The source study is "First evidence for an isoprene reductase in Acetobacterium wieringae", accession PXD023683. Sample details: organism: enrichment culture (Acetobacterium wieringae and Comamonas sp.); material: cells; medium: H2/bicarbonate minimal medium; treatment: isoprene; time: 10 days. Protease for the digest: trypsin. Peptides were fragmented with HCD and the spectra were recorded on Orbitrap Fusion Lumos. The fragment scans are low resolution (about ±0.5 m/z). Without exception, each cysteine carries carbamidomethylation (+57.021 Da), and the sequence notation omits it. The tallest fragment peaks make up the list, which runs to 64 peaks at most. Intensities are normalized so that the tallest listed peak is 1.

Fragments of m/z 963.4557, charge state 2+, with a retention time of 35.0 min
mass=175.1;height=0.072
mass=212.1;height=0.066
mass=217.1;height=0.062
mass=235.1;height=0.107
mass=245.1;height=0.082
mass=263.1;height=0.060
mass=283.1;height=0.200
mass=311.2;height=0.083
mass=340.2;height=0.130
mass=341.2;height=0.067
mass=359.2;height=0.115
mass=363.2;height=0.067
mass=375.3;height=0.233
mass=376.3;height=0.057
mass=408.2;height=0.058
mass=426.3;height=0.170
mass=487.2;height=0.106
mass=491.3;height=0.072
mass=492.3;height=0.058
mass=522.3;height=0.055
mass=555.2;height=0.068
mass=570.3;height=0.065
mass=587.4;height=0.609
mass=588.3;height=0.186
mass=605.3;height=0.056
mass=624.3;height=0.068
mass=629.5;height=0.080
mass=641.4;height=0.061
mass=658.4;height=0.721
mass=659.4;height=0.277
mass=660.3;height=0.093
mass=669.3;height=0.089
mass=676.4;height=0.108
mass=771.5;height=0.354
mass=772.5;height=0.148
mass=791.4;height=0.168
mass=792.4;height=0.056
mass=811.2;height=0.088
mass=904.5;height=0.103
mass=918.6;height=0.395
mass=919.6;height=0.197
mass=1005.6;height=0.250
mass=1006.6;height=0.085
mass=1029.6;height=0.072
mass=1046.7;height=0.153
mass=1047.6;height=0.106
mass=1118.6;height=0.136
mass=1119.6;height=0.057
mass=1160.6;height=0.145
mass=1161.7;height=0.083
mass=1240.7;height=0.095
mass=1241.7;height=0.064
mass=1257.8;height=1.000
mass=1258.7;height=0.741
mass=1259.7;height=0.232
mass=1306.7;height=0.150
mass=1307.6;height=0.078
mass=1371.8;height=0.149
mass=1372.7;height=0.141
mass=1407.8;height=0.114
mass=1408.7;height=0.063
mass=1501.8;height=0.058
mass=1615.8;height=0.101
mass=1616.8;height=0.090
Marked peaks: [(175.1, "y1"), (375.3, "y3"), (587.4, "y5"), (658.4, "y6"), (771.5, "y7"), (918.6, "y8"), (1046.7, "y9"), (1160.6, "y10"), (1257.8, "y11"), (629.5, "y11^2"), (1371.8, "y12"), (1615.8, "y14"), (311.2, "b2"), (426.3, "b3"), (555.2, "b4"), (669.3, "b5"), (570.3, "y5-17"), (1029.6, "y9-17"), (1240.7, "y11-17"), (408.2, "b3-18"), (283.1, "a2"), (376.3, "y3 M+1"), (588.3, "y5 M+1"), (659.4, "y6 M+1"), (772.5, "y7 M+1"), (919.6, "y8 M+1"), (1047.6, "y9 M+1"), (1161.7, "y10 M+1"), (1241.7, "y11-17 M+1"), (1258.7, "y11 M+1"), (1372.7, "y12 M+1"), (1616.8, "y14 M+1")]
Peptide call: FYDENPNQFIAPDSIR [confident]
Chemical formula: C87H124N22O28
Calculated mass: 1924.8955 Da
Precursor error: +0.7 ppm
Matched intensity: 70%
Bond coverage: 12 of 15
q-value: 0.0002
Precursor neutral mass: 1924.897 Da
Order not fixed by the main ion series: F1-Y2, P12-D13, S14-I15